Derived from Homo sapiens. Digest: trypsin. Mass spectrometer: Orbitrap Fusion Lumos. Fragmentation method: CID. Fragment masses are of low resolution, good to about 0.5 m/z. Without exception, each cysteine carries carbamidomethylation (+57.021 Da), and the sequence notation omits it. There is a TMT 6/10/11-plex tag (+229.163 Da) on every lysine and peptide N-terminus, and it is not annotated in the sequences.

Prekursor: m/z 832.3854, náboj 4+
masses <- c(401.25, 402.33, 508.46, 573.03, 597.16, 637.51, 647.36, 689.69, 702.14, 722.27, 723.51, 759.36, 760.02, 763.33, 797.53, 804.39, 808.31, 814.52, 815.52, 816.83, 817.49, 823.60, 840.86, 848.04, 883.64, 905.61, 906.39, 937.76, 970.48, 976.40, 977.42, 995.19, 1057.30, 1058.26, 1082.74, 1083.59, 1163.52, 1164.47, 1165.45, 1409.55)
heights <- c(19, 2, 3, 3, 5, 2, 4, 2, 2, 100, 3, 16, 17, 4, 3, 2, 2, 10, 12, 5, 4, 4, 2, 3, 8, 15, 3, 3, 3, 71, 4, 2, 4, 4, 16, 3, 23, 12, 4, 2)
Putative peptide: DKALEEEEDDRPYDPEEEYDPER, probability 0.99
Mods: only the fixed ones
Molecular formula: C136[13C]8H214N32[15N]2O56
Calculated mass: 3325.5152 Da
Error: -0.8 ppm
Matched intensity: 75%
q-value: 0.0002
Source protein: Death-inducer obliterator 1 (DIDO1, Q9BTC0)
Residues: 1373-1395
Taxon: Homo sapiens
Observed mass: 3325.512 Da
Residues the ladder does not order: D1-L4, E8-D9, R11-D14, P15-E17, E18-D20, P21-R23
Assigned peaks: y3 (401.25), y6 (808.31), y9 (1163.52), y13(2+) (848.04), y14(2+) (905.61), y19(3+) (814.52), b5(2+) (508.46), b6(2+) (573.03), b7(2+) (637.51), b9(2+) (759.36), b10(2+) (816.83), b14(2+) (1082.74), b14(3+) (722.27), b20(3+) (976.40), y3+i (402.33), y9+i (1164.47)